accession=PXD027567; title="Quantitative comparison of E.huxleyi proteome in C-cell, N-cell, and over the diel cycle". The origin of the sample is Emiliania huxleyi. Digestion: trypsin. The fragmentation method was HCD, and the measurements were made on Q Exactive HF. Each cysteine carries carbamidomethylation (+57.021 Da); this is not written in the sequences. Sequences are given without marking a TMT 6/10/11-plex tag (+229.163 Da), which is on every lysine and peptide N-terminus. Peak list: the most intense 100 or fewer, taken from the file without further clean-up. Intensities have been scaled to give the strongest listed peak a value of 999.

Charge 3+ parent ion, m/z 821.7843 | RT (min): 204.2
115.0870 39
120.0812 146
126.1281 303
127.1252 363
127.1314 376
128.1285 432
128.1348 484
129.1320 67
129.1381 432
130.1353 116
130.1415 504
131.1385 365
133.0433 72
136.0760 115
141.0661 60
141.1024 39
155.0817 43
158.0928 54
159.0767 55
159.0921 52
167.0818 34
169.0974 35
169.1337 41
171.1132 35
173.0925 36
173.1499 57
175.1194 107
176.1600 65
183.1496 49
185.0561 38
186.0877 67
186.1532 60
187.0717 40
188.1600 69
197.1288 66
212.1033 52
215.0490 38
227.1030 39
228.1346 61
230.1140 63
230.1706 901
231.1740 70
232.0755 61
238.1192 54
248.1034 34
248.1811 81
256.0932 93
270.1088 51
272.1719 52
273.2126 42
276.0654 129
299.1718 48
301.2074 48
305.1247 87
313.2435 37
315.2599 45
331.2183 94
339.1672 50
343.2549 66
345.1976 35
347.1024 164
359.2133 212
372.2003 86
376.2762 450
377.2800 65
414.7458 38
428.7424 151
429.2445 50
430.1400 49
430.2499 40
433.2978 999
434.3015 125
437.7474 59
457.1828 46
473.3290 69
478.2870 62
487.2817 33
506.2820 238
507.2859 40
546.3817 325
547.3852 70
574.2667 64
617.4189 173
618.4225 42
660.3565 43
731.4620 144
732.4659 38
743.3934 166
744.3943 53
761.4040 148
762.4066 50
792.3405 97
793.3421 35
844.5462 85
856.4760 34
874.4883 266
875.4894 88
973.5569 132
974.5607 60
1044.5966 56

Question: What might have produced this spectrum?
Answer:
1. EFPGTLVACDATQLNALGK (prob. 0.99)

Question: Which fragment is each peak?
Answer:
120.08	imm. F
126.13	reporter ion
127.13	reporter ion
127.13	reporter ion
128.13	reporter ion
128.13	reporter ion
129.13	reporter ion
129.14	reporter ion
130.14	reporter ion
130.14	reporter ion
131.14	reporter ion
133.04	imm. C(cam)
141.07	GT-H2O internal
155.08	PG internal
158.09	NA-CO internal
159.08	GT internal
171.11	VA internal
173.09	AT internal
186.09	NA internal
187.07	DA internal
212.10	TQ-H2O internal
228.13	LN internal
230.11	TQ internal
230.17	intact tag
231.17	intact tag isotope
232.08	AC internal
276.07	CD internal
299.17	LNA internal
331.22	a1
347.10	ACD internal
359.21	b1
376.28	y1
377.28	y1 isotope
433.30	y2
434.30	y2 isotope
478.29	a2
506.28	b2
507.29	b2 isotope
546.38	y3
547.39	y3 isotope
617.42	y4
618.42	y4 isotope
660.36	b4
731.46	y5
732.47	y5 isotope
743.39	b5-H2O
744.39	b5-H2O isotope
761.40	b5
762.41	b5 isotope
844.55	y6
856.48	b6-H2O
874.49	b6
875.49	b6 isotope
973.56	b7
974.56	b7 isotope
1044.60	b8